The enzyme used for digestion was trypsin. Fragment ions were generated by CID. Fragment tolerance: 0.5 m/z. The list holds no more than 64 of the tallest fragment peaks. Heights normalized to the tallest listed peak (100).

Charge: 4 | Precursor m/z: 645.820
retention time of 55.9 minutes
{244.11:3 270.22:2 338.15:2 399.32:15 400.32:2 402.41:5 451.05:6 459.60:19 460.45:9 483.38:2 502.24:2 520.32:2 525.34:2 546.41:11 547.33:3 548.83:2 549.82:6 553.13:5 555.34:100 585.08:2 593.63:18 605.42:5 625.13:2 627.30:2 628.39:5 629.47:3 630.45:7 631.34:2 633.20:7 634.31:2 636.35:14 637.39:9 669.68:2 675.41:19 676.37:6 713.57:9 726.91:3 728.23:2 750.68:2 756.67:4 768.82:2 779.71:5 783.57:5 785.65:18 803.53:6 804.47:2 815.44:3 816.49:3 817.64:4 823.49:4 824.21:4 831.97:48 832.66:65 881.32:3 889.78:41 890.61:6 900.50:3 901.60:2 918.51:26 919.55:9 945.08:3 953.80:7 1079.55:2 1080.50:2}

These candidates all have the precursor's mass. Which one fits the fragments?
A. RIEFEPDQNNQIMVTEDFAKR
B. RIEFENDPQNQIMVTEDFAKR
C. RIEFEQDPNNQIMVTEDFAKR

The answer is C.

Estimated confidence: 99%
Fragment ions: b2 = 270.22; b3 = 399.32; b3 iso1 = 400.32; b6²⁺ = 402.41; b7²⁺ = 459.60; b4 = 546.41; b4 iso1 = 547.33; y9²⁺ = 548.83; y14³⁺ = 555.34; y15³⁺ = 593.63; y10²⁺ = 605.42; y5 = 636.35; b5 = 675.41; b5 iso1 = 676.37; y13²⁺ = 783.57; b6 = 803.53; b6 iso1 = 804.47; y14²⁺ = 831.97; y15²⁺ = 889.78; b7-H2O = 900.50; b7-H2O iso1 = 901.60; b7 = 918.51; b7 iso1 = 919.55